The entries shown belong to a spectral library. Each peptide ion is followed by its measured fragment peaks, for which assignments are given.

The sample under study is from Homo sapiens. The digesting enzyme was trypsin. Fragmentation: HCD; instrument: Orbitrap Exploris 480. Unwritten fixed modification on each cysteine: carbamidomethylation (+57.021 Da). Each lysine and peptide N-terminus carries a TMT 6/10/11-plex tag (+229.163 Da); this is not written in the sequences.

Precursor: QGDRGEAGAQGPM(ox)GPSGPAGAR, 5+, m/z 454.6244
MZ 110.071 INT 10,
MZ 112.087 INT 3 <immonium R-NH3>,
MZ 136.076 INT 4,
MZ 155.081 INT 5 <internal-GP>,
MZ 158.092 INT 6 <y1-NH3>,
MZ 175.119 INT 16 <y1>,
MZ 181.097 INT 3,
MZ 224.103 INT 4,
MZ 230.170 INT 36 <tag ion>,
MZ 235.119 INT 4,
MZ 236.137 INT 9 <y5²⁺>,
MZ 248.181 INT 9,
MZ 253.130 INT 3,
MZ 273.214 INT 3,
MZ 286.152 INT 3 <y3-NH3>,
MZ 303.177 INT 17 <y3>,
MZ 313.244 INT 2,
MZ 330.270 INT 3,
MZ 345.197 INT 17,
MZ 357.190 INT 3 <y4-NH3>,
MZ 374.214 INT 27 <y4>,
MZ 376.274 INT 4,
MZ 390.199 INT 4,
MZ 419.545 INT 3,
MZ 422.729 INT 3,
MZ 436.729 INT 6 <b6²⁺>,
MZ 440.250 INT 100,
MZ 447.310 INT 3,
MZ 471.268 INT 7 <y5>,
MZ 472.251 INT 3,
MZ 486.754 INT 4,
MZ 500.754 INT 25 <b8²⁺>,
MZ 521.600 INT 3,
MZ 522.277 INT 14,
MZ 528.288 INT 5 <y6>,
MZ 530.278 INT 3 <b3>,
MZ 536.272 INT 20 <b9²⁺>,
MZ 544.785 INT 13,
MZ 550.231 INT 9,
MZ 563.292 INT 20,
MZ 567.259 INT 10,
MZ 570.307 INT 4,
MZ 586.301 INT 4,
MZ 600.302 INT 9 <b10²⁺>,
MZ 614.817 INT 3,
MZ 615.322 INT 5 <y7>,
MZ 620.300 INT 9 <b11-NH3²⁺>,
MZ 628.812 INT 33 <b11²⁺>,
MZ 655.167 INT 4,
MZ 656.161 INT 3,
MZ 673.417 INT 3,
MZ 677.340 INT 3 <b12²⁺>,
MZ 705.366 INT 4,
MZ 712.373 INT 3 <y8>,
MZ 721.367 INT 4,
MZ 723.363 INT 3,
MZ 724.378 INT 3,
MZ 725.377 INT 4,
MZ 749.364 INT 3,
MZ 750.362 INT 5,
MZ 750.845 INT 4,
MZ 751.361 INT 8,
MZ 769.393 INT 7 <y9>,
MZ 779.375 INT 3 <b14²⁺>
Estimated probability: 0.99

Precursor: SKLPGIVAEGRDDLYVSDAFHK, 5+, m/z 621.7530
MZ 110.071 INT 81 <immonium H>,
MZ 120.081 INT 95 <immonium F>,
MZ 136.076 INT 32 <immonium Y>,
MZ 156.077 INT 7,
MZ 230.170 INT 45 <tag ion>,
MZ 247.197 INT 16,
MZ 248.179 INT 7,
MZ 257.171 INT 94 <y2²⁺>,
MZ 285.134 INT 6 <internal-FH>,
MZ 330.706 INT 12 <y3²⁺>,
MZ 337.737 INT 10 <b2²⁺>,
MZ 366.224 INT 12 <y4²⁺>,
MZ 376.275 INT 100 <y1>,
MZ 380.278 INT 11,
MZ 394.277 INT 22 <b3²⁺>,
MZ 467.254 INT 6 <y6²⁺>,
MZ 471.311 INT 14 <b5²⁺>,
MZ 475.270 INT 8,
MZ 513.334 INT 90 <y2>,
MZ 513.857 INT 11,
MZ 527.853 INT 23 <b6²⁺>,
MZ 561.674 INT 7,
MZ 577.390 INT 20 <b7²⁺>,
MZ 584.968 INT 7,
MZ 599.682 INT 26 <b13³⁺>,
MZ 600.014 INT 57,
MZ 612.908 INT 10 <b8²⁺>,
MZ 613.409 INT 13 <b8²⁺+i>,
MZ 623.388 INT 16,
MZ 637.375 INT 12 <b14³⁺>,
MZ 637.710 INT 35,
MZ 660.403 INT 22 <y3>,
MZ 677.426 INT 13 <b9²⁺>,
MZ 682.398 INT 7,
MZ 682.737 INT 14,
MZ 691.733 INT 23 <b15³⁺>,
MZ 692.064 INT 59,
MZ 715.757 INT 8,
MZ 724.756 INT 7 <b16³⁺>,
MZ 725.087 INT 26,
MZ 731.433 INT 7 <y4>,
MZ 737.910 INT 7,
MZ 738.160 INT 6,
MZ 738.411 INT 8,
MZ 738.653 INT 13,
MZ 738.906 INT 13,
MZ 748.100 INT 10,
MZ 754.099 INT 15,
MZ 768.446 INT 5,
MZ 777.441 INT 7,
MZ 786.437 INT 16,
MZ 792.114 INT 30 <b18³⁺>,
MZ 792.440 INT 98,
MZ 816.122 INT 19,
MZ 891.007 INT 7,
MZ 899.523 INT 8,
MZ 933.506 INT 11 <y6>,
MZ 956.054 INT 11,
MZ 1037.105 INT 7 <b15²⁺>,
MZ 1037.597 INT 20,
MZ 1109.600 INT 5,
MZ 1110.610 INT 11,
MZ 1187.654 INT 6 <b18²⁺>,
MZ 1188.152 INT 17
Estimated probability: 0.99